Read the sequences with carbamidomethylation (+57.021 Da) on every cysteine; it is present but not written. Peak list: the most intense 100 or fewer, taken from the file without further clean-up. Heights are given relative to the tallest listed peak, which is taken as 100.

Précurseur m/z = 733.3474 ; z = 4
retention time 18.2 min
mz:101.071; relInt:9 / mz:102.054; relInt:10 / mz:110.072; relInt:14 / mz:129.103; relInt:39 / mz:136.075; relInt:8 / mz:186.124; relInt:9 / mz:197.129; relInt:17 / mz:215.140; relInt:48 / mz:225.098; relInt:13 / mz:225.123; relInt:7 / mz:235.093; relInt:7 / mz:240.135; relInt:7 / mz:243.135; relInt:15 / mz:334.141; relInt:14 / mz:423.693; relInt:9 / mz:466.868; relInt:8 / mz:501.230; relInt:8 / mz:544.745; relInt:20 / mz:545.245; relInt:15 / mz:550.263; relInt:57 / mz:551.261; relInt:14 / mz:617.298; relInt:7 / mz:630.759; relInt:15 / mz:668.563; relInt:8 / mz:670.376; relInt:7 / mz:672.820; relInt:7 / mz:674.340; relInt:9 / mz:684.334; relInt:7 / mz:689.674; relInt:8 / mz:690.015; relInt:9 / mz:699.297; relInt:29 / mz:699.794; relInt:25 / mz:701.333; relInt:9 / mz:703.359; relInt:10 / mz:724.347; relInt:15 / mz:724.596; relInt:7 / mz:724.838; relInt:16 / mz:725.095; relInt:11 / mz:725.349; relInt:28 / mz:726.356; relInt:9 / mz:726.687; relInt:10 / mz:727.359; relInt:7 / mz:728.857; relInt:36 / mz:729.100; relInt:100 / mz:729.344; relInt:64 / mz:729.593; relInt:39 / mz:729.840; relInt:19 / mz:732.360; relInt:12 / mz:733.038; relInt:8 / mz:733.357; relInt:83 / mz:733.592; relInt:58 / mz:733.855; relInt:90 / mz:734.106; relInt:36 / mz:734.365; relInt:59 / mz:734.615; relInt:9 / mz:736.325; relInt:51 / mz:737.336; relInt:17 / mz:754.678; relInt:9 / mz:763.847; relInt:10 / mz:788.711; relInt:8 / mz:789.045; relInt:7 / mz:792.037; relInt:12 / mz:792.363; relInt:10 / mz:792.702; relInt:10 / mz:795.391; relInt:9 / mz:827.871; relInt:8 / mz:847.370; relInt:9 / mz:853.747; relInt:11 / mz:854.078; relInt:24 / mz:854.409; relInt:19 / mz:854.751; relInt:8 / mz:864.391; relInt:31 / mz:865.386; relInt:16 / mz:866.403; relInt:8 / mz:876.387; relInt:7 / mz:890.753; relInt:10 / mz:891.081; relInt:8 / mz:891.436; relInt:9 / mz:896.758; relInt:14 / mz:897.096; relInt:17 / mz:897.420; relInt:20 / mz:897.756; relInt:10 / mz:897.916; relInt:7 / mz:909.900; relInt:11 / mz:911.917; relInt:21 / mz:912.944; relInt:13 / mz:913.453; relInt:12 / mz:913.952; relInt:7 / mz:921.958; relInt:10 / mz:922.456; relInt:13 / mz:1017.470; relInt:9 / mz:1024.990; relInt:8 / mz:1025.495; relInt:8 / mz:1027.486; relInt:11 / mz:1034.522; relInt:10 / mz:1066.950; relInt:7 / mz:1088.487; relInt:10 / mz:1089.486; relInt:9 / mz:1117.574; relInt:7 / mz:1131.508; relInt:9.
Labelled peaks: immonium Q (101.071), a1+ (102.054), immonium H (110.072), immonium Y (136.075), int(GK) (186.124), a2+ (215.140), int(SH) (225.098), b2-H2O+ (225.123), b2+ (243.135), y7-H2O++ (423.693), y8++ (501.230), y9++ (544.745), y9++ iso1 (545.245), y4+ (550.263), y4+ iso1 (551.261), y11++ (630.759), b6+ (670.376), y22++++ (672.820), b17+++ (689.674), b17+++ iso1 (690.015), y12++ (699.297), y12++ iso1 (699.794), b11++ (703.359), precursor-H2O++++ (728.857), precursor-NH3++++ (729.100), precursor-NH3++++ iso1 (729.344), precursor-NH3++++ iso2 (729.593), precursor-NH3++++ iso3 (729.840), precursor++++ (733.357), y6+ (736.325), y19+++ (792.037), y14++ (827.871), y7-NH3+ (847.370), y21+++ (853.747), y21+++ iso1 (854.078), y21+++ iso2 (854.409), y7+ (864.391), y7+ iso1 (865.386), y22+++ (896.758), y22+++ iso1 (897.096), b15-H2O++ (912.944), b15-H2O++ iso1 (913.453), b15-H2O++ iso2 (913.952), b15++ (921.958), b15++ iso1 (922.456), b17-H2O++ (1024.990), b17-H2O++ iso1 (1025.495), y17++ (1066.950), y9+ (1088.487), y9+ iso1 (1089.486)
Candidate: ELEGKIKEWYEKHGN(deam)SHQGEPRDY (very high)
PTMs: deamidation on N15; Chemical formula: C129H188N36O43; Mass error: -0.9 ppm

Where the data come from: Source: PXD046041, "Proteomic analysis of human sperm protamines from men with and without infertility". The sample under study is from Homo sapiens. Recorded for this sample: material: sperm; extract: acid-extracted protamines, gel bands of protamine 1 and 2. Digestion enzyme: chymotrypsin. Data acquired on Orbitrap Fusion Lumos.